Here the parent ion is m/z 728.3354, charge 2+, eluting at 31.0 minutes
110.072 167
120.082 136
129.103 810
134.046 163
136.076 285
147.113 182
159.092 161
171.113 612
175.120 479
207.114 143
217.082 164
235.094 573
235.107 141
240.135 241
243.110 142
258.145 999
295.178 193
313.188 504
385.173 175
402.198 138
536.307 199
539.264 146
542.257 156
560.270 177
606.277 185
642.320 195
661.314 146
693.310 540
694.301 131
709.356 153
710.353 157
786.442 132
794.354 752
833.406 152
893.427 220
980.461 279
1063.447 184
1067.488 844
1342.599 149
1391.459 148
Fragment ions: [(134.046, "y1"), (235.094, "y2"), (606.277, "y5"), (693.310, "y6"), (794.354, "y7"), (893.427, "y8"), (980.461, "y9"), (1067.488, "y10"), (1342.599, "y13"), (171.113, "b2"), (258.145, "b3"), (217.082, "y2-18"), (240.135, "b3-18"), (402.198, "int. VTSN")]
Candidate: IGSMSSVTSNKETD, probability 99%
PTMs: none | Theoretical neutral mass: 1454.6559 Da | Mass error: +0.2 ppm | Backbone bonds with an ion: 11 of 13 | From protein: Protein ITPRID2 (ITPRID2, P28290) | Observed mass: 1454.656 Da | Residues whose order the peaks leave open: N10-E12

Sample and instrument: The origin of the sample is Homo sapiens. Conditions of this sample: material: bladder tissue; method: LC-MS/MS, Q Exactive HF. Which fragmentation method? HCD.